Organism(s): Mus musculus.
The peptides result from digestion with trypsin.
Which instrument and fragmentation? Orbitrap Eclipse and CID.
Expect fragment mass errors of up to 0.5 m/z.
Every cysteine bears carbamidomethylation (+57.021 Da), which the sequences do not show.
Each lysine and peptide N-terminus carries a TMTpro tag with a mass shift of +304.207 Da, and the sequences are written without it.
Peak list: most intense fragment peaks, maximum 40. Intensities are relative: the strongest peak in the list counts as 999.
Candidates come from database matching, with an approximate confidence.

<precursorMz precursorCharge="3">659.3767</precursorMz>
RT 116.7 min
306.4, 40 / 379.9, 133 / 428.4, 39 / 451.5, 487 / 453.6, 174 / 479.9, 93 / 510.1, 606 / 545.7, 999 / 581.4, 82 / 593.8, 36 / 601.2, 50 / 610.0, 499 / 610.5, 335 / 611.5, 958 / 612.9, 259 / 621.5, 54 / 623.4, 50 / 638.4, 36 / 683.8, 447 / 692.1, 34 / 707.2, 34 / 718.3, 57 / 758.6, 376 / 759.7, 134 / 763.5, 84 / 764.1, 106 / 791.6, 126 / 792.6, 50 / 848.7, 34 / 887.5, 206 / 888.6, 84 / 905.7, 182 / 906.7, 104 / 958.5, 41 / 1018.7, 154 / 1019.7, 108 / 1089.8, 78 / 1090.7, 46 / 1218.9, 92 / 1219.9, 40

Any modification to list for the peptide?
None to report.

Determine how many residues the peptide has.
It contains 12 residues.

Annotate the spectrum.
* 451.5 = y1
* 611.5 = y2
* 306.4 = y2++
* 758.6 = y3
* 379.9 = y3++
* 887.5 = y4
* 958.5 = y5
* 479.9 = y5++
* 581.4 = b2
* 791.6 = b4
* 848.7 = b5
* 905.7 = b6
* 453.6 = b6++
* 1018.7 = b7
* 510.1 = b7++
* 1089.8 = b8
* 545.7 = b8++
* 1218.9 = b9
* 610.0 = b9++
* 683.8 = b10++
* 763.5 = b11++
* 601.2 = b9-H2O++
* 759.7 = y3 isotope
* 792.6 = b4 isotope
* 888.6 = y4 isotope
* 906.7 = b6 isotope
* 1019.7 = b7 isotope
* 1090.7 = b8 isotope
* 1219.9 = b9 isotope

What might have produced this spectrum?
1. YLPIGGLAEFCK 99%

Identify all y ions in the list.
y1, y2, y3, y4 and y5.